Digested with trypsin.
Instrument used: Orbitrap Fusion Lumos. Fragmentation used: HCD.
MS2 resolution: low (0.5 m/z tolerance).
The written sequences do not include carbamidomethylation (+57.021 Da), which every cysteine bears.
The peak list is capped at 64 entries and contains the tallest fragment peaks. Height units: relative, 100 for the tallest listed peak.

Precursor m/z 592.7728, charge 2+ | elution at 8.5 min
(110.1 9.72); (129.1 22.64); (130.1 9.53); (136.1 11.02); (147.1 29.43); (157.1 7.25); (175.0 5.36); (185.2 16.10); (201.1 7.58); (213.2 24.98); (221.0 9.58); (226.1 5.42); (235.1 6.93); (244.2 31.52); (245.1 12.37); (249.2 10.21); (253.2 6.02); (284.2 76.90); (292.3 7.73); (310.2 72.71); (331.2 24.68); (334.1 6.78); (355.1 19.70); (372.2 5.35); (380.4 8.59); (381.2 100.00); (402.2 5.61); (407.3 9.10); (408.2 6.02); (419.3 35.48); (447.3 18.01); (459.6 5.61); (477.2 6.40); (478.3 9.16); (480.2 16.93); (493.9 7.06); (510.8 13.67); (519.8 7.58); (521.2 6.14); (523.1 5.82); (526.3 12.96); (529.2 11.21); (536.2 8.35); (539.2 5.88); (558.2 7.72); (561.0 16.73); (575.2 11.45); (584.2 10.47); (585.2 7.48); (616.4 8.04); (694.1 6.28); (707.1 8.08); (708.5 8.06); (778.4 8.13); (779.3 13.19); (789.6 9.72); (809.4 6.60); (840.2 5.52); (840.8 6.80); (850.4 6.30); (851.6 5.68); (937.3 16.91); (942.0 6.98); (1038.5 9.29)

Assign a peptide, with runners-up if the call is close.
* M(+15.99)TSAAHYYPK	very high

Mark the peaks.
110.1: Imm-H, 129.1: y1-H2O, 136.1: Imm-Y, 147.1: y1, 221.0: a2, 226.1: y2-H2O, 244.2: y2, 249.2: b2, 407.3: y3, 478.3: b5, 707.1: y5, 778.4: y6 or b7, 1038.5: b9

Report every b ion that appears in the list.
b2, b5 and b9.

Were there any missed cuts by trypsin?
No missed cleavages.

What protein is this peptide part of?
Glucose-fructose oxidoreductase domain-containing protein 1 (GFOD1, Q9NXC2, Homo sapiens), residues 104 to 113.

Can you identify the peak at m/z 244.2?
The annotation at m/z 244.2 is y2, which stands for the last 2 residues (PK), charge 1+.